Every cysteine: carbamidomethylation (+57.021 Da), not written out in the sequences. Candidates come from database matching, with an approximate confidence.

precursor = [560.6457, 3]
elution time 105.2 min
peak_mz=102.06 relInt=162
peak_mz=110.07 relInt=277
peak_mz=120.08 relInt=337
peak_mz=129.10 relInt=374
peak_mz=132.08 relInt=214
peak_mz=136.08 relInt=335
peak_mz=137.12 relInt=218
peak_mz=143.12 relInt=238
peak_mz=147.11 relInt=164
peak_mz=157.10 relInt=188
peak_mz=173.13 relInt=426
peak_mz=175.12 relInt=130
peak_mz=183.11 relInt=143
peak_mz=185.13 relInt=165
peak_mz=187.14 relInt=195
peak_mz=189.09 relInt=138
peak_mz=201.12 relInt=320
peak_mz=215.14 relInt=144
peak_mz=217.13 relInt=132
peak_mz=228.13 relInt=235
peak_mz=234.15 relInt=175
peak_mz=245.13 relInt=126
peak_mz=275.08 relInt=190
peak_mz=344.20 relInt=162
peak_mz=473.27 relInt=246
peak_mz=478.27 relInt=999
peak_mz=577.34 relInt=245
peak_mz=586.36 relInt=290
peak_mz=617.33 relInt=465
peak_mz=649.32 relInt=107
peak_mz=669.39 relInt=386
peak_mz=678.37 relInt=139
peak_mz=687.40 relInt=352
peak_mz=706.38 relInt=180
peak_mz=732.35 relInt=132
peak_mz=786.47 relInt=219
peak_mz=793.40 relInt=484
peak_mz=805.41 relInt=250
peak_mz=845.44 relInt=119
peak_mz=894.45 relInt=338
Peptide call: [Acetyl]-SKSKITVTSEVPFSK
Confidence: 0.99
Also possible: none in contention
PTMs: acetylation on the N-terminus | Molecular formula: C75H126N18O25 | Monoisotopic mass: 1678.9142 Da | Mass error: +0.7 ppm | Share of listed intensity explained: 69% | Source protein: Large ribosomal subunit protein eL22 (RPL22, P35268) | Position in protein: 66-80 | Taxon: Homo sapiens | Observed mass: 1678.915 Da | Order not shown by the fragments: S1-K4, P12-F13
Fragment ions:
peak_mz=102.06 relInt=162 id=a1
peak_mz=110.07 relInt=277 id=?
peak_mz=120.08 relInt=337 id=Imm-F
peak_mz=129.10 relInt=374 id=y1-H2O
peak_mz=132.08 relInt=214 id=?
peak_mz=136.08 relInt=335 id=?
peak_mz=137.12 relInt=218 id=?
peak_mz=143.12 relInt=238 id=?
peak_mz=147.11 relInt=164 id=y1
peak_mz=157.10 relInt=188 id=?
peak_mz=173.13 relInt=426 id=internal TV-CO
peak_mz=175.12 relInt=130 id=?
peak_mz=183.11 relInt=143 id=internal TV-H2O
peak_mz=185.13 relInt=165 id=?
peak_mz=187.14 relInt=195 id=internal IT-CO
peak_mz=189.09 relInt=138 id=internal TS
peak_mz=201.12 relInt=320 id=internal TV
peak_mz=215.14 relInt=144 id=internal IT
peak_mz=217.13 relInt=132 id=internal PF-CO
peak_mz=228.13 relInt=235 id=b4-H2O++
peak_mz=234.15 relInt=175 id=y2
peak_mz=245.13 relInt=126 id=internal PF
peak_mz=275.08 relInt=190 id=?
peak_mz=344.20 relInt=162 id=b6++
peak_mz=473.27 relInt=246 id=b4
peak_mz=478.27 relInt=999 id=y4
peak_mz=577.34 relInt=245 id=y5
peak_mz=586.36 relInt=290 id=b5
peak_mz=617.33 relInt=465 id=?
peak_mz=649.32 relInt=107 id=?
peak_mz=669.39 relInt=386 id=b6-H2O
peak_mz=678.37 relInt=139 id=?
peak_mz=687.40 relInt=352 id=b6
peak_mz=706.38 relInt=180 id=y6
peak_mz=732.35 relInt=132 id=?
peak_mz=786.47 relInt=219 id=b7
peak_mz=793.40 relInt=484 id=y7
peak_mz=805.41 relInt=250 id=?
peak_mz=845.44 relInt=119 id=?
peak_mz=894.45 relInt=338 id=y8

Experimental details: The sample was obtained from Homo sapiens. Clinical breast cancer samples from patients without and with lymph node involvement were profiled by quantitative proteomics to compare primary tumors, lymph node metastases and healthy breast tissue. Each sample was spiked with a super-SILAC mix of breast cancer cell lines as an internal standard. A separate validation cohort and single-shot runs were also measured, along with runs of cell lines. Peptides were generated by digestion with trypsin. The fragments were produced by HCD.